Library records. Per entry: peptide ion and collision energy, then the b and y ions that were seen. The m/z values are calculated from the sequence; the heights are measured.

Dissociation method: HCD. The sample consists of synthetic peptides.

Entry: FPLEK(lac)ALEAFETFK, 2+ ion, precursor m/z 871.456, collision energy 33
147.113	100	y1
245.128	67	b2
294.181	25	y2
358.213	21	b3
395.229	34	y3
487.255	14	b4
524.271	22	y4
671.340	14	y5
742.377	17	y6
758.408	13	b6
871.420	9	y7
984.504	21	y8
1055.541	17	y9
1255.657	24	y10
1384.699	18	y11

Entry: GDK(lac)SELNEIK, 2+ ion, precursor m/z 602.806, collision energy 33
147.113	29	y1
173.056	12	b2
260.197	20	y2
373.172	34	b3
389.239	7	y3
460.204	3	b4
503.282	33	y4
516.782	14	y8²⁺
616.366	25	y5
702.330	3	b6
745.409	29	y6
832.441	100	y7
945.416	2	b8
1032.557	10	y8

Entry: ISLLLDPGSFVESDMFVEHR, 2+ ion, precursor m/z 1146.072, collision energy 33
175.119	97	y1
201.123	60	b2
312.178	71	y2
314.207	100	b3
427.292	30	b4
441.220	30	y3
818.398	41	y6
1020.457	14	y8
1149.499	23	y9
1248.568	13	y10
1482.668	17	y12
1636.742	33	y14

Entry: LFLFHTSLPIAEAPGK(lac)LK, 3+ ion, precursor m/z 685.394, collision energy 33
147.113	3	y1
260.197	4	y2
261.160	9	b2
307.697	24	y5²⁺
343.216	2	y6²⁺
374.244	3	b3
423.729	1	b7²⁺
460.313	6	y3
480.271	2	b8²⁺
517.334	13	y4
528.797	12	b9²⁺
548.324	3	y10²⁺
585.340	1	b10²⁺
614.387	100	y5
620.858	2	b11²⁺
658.371	6	b5
685.424	28	y6
759.419	6	b6
814.467	20	y7
846.451	14	b7
885.504	37	y8
897.512	1	y16²⁺
959.535	36	b8
998.588	6	y9
1056.588	4	b9
1095.641	5	y10
1169.672	7	b10
1240.709	3	b11
1295.757	1	y12
1369.751	1	b12
1396.805	1	y13
1440.789	1	b13